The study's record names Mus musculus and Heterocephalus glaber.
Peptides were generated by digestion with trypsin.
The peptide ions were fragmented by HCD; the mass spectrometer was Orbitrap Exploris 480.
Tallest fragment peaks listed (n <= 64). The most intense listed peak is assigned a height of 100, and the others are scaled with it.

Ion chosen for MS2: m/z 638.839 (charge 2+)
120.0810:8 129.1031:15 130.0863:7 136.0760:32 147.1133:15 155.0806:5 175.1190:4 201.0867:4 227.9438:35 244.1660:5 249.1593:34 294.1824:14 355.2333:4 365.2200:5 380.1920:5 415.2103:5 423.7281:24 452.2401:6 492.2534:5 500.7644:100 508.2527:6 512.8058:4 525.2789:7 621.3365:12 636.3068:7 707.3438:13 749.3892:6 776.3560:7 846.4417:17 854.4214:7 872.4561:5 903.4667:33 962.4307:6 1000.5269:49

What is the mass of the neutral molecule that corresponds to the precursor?
Using (m/z − 1.00728) × 2, the mass is 1275.663 Da.

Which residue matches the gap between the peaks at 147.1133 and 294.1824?
Taking the difference yields 147.0691, in agreement with phenylalanine (F), residue mass 147.0684.

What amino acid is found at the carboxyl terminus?
Lysine (K)

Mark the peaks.
147.1133: y1
294.1824: y2
365.2200: y3
621.3365: y5
749.3892: y6
846.4417: y7
423.7281: y7++
903.4667: y8
452.2401: y8++
1000.5269: y9
500.7644: y9++
129.1031: y1-H2O
130.0863: y1-NH3
415.2103: y7-NH3++
492.2534: y9-NH3++
249.1593: a2
155.0806: int(PG)
380.1920: int(PGPQ)
508.2527: int(PGPQQ)
636.3068: int(PGPQQQ)
120.0810: imm. F
136.0760: imm. Y

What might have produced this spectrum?
YLPGPQQQAFK (prob. 0.99)

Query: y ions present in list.
y1, y2, y3, y5, y6, y7, y8 and y9.

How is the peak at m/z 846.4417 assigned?
m/z 846.4417 is identified as y7, representing the last 7 residues (PQQQAFK), charge 1+.

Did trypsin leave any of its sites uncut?
Zero missed sites.

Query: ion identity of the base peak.
Assignment for m/z 500.7644: y9++, i.e. the last 9 residues (PGPQQQAFK), charge 2+.